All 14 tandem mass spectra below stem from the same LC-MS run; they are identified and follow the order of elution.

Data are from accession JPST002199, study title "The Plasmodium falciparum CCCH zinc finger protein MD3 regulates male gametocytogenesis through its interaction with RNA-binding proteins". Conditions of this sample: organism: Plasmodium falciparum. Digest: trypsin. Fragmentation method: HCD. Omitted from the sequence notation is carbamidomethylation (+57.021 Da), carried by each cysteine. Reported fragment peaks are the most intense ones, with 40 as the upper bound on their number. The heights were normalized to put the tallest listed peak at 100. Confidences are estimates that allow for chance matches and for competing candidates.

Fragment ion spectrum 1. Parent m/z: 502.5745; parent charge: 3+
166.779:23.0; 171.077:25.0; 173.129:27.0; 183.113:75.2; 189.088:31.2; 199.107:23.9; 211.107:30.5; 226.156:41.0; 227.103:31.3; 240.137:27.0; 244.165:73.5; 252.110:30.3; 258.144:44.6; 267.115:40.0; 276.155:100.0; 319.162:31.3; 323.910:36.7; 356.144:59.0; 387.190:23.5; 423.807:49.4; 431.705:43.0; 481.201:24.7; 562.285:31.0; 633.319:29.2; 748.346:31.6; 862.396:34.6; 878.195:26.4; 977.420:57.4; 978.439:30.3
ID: LNTSLDNDADKGDK
Reliability: 90%
Precursor mass error: +0.8 ppm
Bond coverage: 6 of 13
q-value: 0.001
Order not shown by the fragments: L1-L5, D10-K11, G12-K14
Annotated peaks: 319.16 [y(3)+]; 562.29 [y(5)+]; 633.32 [y(6)+]; 748.35 [y(7)+]; 862.40 [y(8)+]; 431.71 [y(8)++]; 977.42 [y(9)+]; 211.11 [b(2)-NH3+]

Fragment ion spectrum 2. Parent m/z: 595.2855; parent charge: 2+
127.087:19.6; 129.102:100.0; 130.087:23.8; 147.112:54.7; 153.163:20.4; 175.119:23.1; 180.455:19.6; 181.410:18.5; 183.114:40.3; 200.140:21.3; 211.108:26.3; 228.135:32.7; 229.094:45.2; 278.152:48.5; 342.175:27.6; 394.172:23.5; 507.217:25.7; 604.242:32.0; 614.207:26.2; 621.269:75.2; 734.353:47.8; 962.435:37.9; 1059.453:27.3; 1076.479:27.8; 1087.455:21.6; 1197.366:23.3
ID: INNNINNDMK
Reliability: 99%
Precursor mass error: +0.6 ppm
Bond coverage: 8 of 9
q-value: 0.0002
Order not shown by the fragments: N7-D8
Annotated peaks: 147.11 [y(1)+]; 278.15 [y(2)+]; 507.22 [y(4)+]; 621.27 [y(5)+]; 734.35 [y(6)+]; 962.44 [y(8)+]; 1076.48 [y(9)+]; 228.14 [b(2)+]; 342.18 [b(3)+]; 129.10 [y(1)-H2O+]; 130.09 [y(1)-NH3+]; 604.24 [y(5)-NH3+]; 1059.45 [y(9)-NH3+]; 211.11 [b(2)-NH3+]; 200.14 [a(2)+]; 229.09 [internal NN]

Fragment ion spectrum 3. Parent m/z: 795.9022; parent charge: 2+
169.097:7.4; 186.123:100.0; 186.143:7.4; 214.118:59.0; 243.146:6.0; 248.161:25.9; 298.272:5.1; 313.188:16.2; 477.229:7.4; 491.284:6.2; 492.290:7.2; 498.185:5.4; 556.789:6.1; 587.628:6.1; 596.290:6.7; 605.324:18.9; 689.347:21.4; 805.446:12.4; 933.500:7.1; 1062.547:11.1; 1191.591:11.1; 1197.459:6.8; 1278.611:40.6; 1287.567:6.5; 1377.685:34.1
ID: NVVSEEQSINKDTK
Reliability: 99%
Precursor mass error: +0.1 ppm
Bond coverage: 9 of 13
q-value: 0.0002
Order not shown by the fragments: N1-V2, S8-I9, K11-D12, T13-K14
Annotated peaks: 248.16 [y(2)+]; 491.28 [y(4)+]; 605.32 [y(5)+]; 805.45 [y(7)+]; 933.50 [y(8)+]; 1062.55 [y(9)+]; 1191.59 [y(10)+]; 596.29 [y(10)++]; 1278.61 [y(11)+]; 1377.69 [y(12)+]; 689.35 [y(12)++]; 214.12 [b(2)+]; 313.19 [b(3)+]; 186.12 [a(2)+]; 243.15 [internal NK]

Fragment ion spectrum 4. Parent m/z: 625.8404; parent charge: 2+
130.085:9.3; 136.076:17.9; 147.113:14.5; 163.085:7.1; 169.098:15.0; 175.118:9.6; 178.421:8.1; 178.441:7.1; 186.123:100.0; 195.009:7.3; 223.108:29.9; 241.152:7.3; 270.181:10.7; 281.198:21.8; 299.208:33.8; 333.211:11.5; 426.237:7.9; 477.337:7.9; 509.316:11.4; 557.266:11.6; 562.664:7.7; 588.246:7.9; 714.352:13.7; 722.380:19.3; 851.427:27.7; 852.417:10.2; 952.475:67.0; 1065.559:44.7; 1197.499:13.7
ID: GKITEFNQSVK
Reliability: 99%
Precursor mass error: -0.3 ppm
Bond coverage: 6 of 10
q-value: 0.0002
Order not shown by the fragments: G1-K2, F6-Q8, S9-V10
Annotated peaks: 147.11 [y(1)+]; 333.21 [y(3)+]; 722.38 [y(6)+]; 851.43 [y(7)+]; 952.48 [y(8)+]; 1065.56 [y(9)+]; 186.12 [b(2)+]; 299.21 [b(3)+]; 130.09 [y(1)-NH3+]; 169.10 [b(2)-NH3+]; 281.20 [b(3)-H2O+]

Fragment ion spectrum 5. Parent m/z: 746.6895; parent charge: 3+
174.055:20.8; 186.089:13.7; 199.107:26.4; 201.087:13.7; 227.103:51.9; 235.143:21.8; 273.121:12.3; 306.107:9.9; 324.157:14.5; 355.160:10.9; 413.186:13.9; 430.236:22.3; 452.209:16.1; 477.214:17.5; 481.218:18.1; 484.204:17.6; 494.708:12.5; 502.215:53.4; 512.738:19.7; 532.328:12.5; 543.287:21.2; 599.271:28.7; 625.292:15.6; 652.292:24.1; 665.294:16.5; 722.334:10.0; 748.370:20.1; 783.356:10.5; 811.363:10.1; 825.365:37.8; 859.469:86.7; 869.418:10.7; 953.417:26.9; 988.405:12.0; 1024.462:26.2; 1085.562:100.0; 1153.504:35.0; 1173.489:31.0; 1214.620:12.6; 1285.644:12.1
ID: KEDEPPEQAEPEPTEAWKK
Reliability: 90%
Precursor mass error: -1.0 ppm
Bond coverage: 8 of 18
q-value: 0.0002
Order not shown by the fragments: K1-E4, P6-E7, P11-E12, P13-E15, A16-K19
Annotated peaks: 532.33 [y(4)+]; 859.47 [y(7)+]; 430.24 [y(7)++]; 1085.56 [y(9)+]; 543.29 [y(9)++]; 1214.62 [y(10)+]; 1285.64 [y(11)+]; 502.22 [b(4)+]; 599.27 [b(5)+]; 825.37 [b(7)+]; 413.19 [b(7)++]; 953.42 [b(8)+]; 477.21 [b(8)++]; 1024.46 [b(9)+]; 512.74 [b(9)++]; 1153.50 [b(10)+]; 355.16 [b(3)-H2O+]; 484.20 [b(4)-H2O+]; 199.11 [internal PT]; 201.09 [internal AE]; 227.10 [internal EP]; 324.16 [internal EPP]; 652.29 [internal PPEQAE]

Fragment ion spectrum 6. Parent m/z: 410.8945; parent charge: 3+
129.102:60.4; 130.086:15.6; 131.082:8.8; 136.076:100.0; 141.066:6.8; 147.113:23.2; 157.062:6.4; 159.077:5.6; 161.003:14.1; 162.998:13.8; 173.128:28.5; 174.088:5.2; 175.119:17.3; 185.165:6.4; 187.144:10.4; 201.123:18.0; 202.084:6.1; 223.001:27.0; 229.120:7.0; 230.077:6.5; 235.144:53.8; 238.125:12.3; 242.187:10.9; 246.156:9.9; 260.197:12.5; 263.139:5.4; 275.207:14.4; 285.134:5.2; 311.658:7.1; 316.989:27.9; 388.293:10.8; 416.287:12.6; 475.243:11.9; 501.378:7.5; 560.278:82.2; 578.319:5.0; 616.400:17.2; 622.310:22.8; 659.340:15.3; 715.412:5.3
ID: NSADNIDIIKK
Reliability: 90%
Precursor mass error: +0.1 ppm
Bond coverage: 6 of 10
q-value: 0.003
Order not shown by the fragments: N1-S2, A3-I6
Annotated peaks: 147.11 [y(1)+]; 275.21 [y(2)+]; 388.29 [y(3)+]; 501.38 [y(4)+]; 616.40 [y(5)+]; 202.08 [b(2)+]; 129.10 [y(1)-H2O+]; 130.09 [y(1)-NH3+]; 174.09 [a(2)+]

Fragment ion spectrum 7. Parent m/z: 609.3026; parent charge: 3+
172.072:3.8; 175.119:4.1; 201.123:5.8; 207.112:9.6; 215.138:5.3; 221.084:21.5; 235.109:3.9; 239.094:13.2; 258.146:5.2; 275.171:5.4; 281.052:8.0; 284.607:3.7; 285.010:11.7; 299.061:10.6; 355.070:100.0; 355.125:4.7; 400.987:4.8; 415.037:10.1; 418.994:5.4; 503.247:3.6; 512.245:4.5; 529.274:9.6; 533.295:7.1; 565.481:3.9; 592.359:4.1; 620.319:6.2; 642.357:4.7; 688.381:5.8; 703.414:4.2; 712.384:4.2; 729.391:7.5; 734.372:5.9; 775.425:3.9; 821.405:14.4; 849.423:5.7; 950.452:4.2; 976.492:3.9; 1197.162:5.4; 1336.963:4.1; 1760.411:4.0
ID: KTNNAISFESNSGSLEK
Reliability: 99%
Precursor mass error: +0.3 ppm
Bond coverage: 8 of 16
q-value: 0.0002
Order not shown by the fragments: K1-A5, G13-K17
Annotated peaks: 533.30 [y(5)+]; 620.32 [y(6)+]; 734.37 [y(7)+]; 821.41 [y(8)+]; 950.45 [y(9)+]; 529.27 [b(5)+]; 642.36 [b(6)+]; 729.39 [b(7)+]; 503.25 [b(9)++]; 258.15 [y(2)-H2O+]; 512.25 [b(5)-NH3+]

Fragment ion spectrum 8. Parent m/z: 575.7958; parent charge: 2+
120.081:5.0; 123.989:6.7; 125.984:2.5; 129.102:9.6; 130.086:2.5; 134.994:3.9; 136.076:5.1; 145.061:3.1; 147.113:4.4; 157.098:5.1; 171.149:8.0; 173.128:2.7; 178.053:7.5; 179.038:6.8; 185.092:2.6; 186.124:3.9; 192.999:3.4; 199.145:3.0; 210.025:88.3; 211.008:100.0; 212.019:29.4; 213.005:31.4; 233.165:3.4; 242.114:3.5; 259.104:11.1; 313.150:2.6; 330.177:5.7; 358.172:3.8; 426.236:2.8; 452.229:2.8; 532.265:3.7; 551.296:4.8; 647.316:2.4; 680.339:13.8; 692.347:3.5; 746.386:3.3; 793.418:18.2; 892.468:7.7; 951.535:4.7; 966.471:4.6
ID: SGNVIEVYNR
Reliability: 90%
Precursor mass error: -0.7 ppm
Bond coverage: 6 of 9
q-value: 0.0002
Order not shown by the fragments: S1-G2, Y8-R10
Annotated peaks: 452.23 [y(3)+]; 551.30 [y(4)+]; 680.34 [y(5)+]; 793.42 [y(6)+]; 145.06 [b(2)+]; 259.10 [b(3)+]; 358.17 [b(4)+]; 330.18 [a(4)+]; 136.08 [Imm-Y]

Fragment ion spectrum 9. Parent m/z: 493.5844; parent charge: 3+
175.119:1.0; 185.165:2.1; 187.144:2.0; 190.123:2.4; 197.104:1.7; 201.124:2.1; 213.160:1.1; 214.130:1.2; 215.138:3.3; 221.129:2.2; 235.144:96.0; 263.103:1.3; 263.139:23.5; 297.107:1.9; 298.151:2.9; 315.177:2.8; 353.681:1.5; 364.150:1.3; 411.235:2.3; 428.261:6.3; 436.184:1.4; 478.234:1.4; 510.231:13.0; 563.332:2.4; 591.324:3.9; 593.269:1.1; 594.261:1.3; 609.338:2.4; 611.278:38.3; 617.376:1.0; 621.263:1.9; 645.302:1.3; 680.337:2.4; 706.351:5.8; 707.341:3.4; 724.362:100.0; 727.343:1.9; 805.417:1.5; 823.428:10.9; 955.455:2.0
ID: FKTFDLGGHETAR
Reliability: 90%
Precursor mass error: -0.0 ppm
Bond coverage: 3 of 12
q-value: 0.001
Order not shown by the fragments: F1-F4, D5-L6, G7-A12
Annotated peaks: 175.12 [y(1)+]; 727.34 [y(7)+]; 955.46 [y(9)+]; 478.23 [y(9)++]; 298.15 [y(5)-H2O++]

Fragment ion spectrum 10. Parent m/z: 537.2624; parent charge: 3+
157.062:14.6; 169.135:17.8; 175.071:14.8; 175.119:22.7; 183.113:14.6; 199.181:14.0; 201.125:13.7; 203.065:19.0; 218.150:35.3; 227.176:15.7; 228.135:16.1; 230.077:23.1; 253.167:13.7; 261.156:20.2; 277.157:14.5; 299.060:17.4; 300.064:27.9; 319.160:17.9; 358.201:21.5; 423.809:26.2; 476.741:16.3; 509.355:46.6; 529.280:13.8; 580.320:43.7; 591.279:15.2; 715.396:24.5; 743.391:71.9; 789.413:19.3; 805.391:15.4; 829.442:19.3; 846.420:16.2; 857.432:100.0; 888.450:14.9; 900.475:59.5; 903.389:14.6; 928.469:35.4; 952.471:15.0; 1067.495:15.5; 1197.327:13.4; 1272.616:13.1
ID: SDIINDYDNIKGDK
Reliability: 90%
Precursor mass error: +1.4 ppm
Bond coverage: 6 of 13
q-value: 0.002
Order not shown by the fragments: S1-D2, D8-K11, G12-K14
Annotated peaks: 319.16 [y(3)+]; 789.41 [y(7)+]; 952.47 [y(8)+]; 476.74 [y(8)++]; 1067.50 [y(9)+]; 591.28 [y(10)++]; 203.07 [b(2)+]; 175.07 [a(2)+]; 805.39 [parent++]

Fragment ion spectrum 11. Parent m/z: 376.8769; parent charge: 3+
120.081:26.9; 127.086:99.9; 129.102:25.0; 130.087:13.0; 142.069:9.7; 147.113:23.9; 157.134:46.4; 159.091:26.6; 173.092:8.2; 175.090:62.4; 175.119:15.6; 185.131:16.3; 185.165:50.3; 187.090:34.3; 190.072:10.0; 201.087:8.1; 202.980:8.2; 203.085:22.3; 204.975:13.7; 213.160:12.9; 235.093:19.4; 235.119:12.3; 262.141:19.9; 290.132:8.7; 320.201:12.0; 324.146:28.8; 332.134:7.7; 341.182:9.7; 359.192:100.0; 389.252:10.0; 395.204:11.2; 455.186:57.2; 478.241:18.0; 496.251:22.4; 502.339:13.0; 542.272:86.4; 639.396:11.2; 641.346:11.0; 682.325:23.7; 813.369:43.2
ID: AAEAFHILTR
Reliability: 90%
Precursor mass error: +0.1 ppm
Bond coverage: 4 of 9
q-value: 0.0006
Order not shown by the fragments: A1-F5, L8-T9
Annotated peaks: 175.12 [y(1)+]; 389.25 [y(3)+]; 502.34 [y(4)+]; 639.40 [y(5)+]; 320.20 [y(5)++]; 120.08 [Imm-F]

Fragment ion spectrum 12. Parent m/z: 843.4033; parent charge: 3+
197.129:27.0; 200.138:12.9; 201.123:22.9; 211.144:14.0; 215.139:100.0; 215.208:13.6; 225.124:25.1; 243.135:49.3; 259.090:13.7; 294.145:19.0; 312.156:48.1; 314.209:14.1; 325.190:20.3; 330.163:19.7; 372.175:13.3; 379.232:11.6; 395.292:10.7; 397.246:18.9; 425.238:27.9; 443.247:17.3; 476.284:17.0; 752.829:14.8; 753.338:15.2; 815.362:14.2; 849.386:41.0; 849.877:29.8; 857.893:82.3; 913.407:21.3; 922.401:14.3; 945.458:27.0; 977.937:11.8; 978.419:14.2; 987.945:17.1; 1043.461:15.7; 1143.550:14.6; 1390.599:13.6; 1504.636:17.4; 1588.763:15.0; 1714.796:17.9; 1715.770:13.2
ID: EISLLEEPLNENSDSHNMSNKK
Reliability: 90%
Precursor mass error: +0.8 ppm
Bond coverage: 9 of 21
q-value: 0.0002
Order not shown by the fragments: E1-I2, L5-E6, P8-L9, E11-D14, S15-M18, S19-K22
Annotated peaks: 476.28 [y(4)+]; 945.46 [y(8)+]; 1390.60 [y(12)+]; 1504.64 [y(13)+]; 752.83 [y(13)++]; 1714.80 [y(15)+]; 857.89 [y(15)++]; 922.40 [y(16)++]; 1043.46 [y(18)++]; 1143.55 [y(20)++]; 243.14 [b(2)+]; 330.16 [b(3)+]; 443.25 [b(4)+]; 849.39 [y(15)-NH3++]; 913.41 [y(16)-H2O++]; 977.94 [y(17)-H2O++]; 978.42 [y(17)-NH3++]; 225.12 [b(2)-H2O+]; 312.16 [b(3)-H2O+]; 425.24 [b(4)-H2O+]; 215.14 [a(2)+]; 201.12 [internal IS]; 211.14 [internal PL]; 259.09 [internal EE]; 314.21 [internal ISL]; 372.18 [internal LEE]

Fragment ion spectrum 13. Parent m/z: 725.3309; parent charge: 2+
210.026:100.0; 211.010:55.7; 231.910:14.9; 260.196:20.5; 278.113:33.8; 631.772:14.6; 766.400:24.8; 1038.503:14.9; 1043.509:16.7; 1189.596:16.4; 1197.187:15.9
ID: YNENYYDDILK
Reliability: 90%
Precursor mass error: +0.9 ppm
Bond coverage: 4 of 10
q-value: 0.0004
Order not shown by the fragments: Y1-N2, N4-Y5, Y6-I9, L10-K11
Annotated peaks: 260.20 [y(2)+]; 766.40 [y(6)+]; 1043.51 [y(8)+]; 278.11 [b(2)+]

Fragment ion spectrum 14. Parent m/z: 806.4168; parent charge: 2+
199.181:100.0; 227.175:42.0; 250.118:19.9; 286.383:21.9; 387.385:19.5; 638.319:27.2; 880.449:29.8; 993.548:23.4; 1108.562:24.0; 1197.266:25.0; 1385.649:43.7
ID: LINYDLLEQEAYK
Reliability: 90%
Precursor mass error: -0.1 ppm
Bond coverage: 4 of 12
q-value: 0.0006
Order not shown by the fragments: N3-Y4, D5-L6, L7-E8, Q9-K13
Annotated peaks: 638.32 [y(5)+]; 880.45 [y(7)+]; 1108.56 [y(9)+]; 227.18 [b(2)+]; 199.18 [a(2)+]